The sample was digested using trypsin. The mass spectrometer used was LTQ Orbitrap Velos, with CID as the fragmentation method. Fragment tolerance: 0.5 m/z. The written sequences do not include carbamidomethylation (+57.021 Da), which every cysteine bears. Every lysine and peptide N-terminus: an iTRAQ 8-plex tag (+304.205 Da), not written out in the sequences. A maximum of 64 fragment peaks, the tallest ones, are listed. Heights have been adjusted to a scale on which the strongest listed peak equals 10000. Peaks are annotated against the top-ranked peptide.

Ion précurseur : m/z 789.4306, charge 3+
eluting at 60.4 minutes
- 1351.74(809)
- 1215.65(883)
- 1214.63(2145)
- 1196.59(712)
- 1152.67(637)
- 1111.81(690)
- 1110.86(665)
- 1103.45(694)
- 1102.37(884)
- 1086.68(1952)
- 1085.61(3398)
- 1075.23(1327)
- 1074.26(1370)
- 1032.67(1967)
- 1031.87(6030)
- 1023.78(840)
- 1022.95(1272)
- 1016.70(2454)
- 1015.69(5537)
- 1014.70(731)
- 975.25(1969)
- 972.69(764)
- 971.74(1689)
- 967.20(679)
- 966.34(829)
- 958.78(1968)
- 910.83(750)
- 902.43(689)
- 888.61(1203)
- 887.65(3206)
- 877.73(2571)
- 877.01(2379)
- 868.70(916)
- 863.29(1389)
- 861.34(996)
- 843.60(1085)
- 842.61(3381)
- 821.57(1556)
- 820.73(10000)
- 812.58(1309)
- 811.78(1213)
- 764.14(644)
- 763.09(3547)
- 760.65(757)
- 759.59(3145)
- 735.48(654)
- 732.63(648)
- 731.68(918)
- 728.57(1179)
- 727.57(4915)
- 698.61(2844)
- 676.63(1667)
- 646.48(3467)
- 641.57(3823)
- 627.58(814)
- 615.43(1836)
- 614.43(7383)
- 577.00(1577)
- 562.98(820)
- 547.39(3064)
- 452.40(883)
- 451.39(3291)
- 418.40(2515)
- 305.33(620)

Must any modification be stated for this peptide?
No reportable modification.

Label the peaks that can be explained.
451.39,y1
614.43,y2
727.57,y3
842.61,y4
971.74,y5
1085.61,y6
1214.63,y7
1351.74,y8
676.63,y8(2+)
861.34,y11(2+)
910.83,y12(2+)
975.25,y13(2+)
418.40,b1
547.39,b2
646.48,b3
759.59,b4
887.65,b5
1015.69,b6
1152.67,b7
577.00,b7(2+)
641.57,b8(2+)
698.61,b9(2+)
763.09,b10(2+)
820.73,b11(2+)
877.01,b12(2+)
958.78,b13(2+)
1196.59,y7-H2O
452.40,y1+i
615.43,y2+i
728.57,y3+i
760.65,b4+i
843.60,y4+i
888.61,b5+i
972.69,y5+i
1016.70,b6+i
1086.68,y6+i
1215.65,y7+i

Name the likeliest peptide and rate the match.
{"IEVLQQHENEDIYK": "confident, 99%"}

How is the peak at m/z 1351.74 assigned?
The peak at m/z 1351.74 is the ion y8, which here means the last 8 residues (HENEDIYK), charge 1+.

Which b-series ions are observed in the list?
b1, b2, b3, b4, b5, b6, b7, b8, b9, b10, b11, b12 and b13.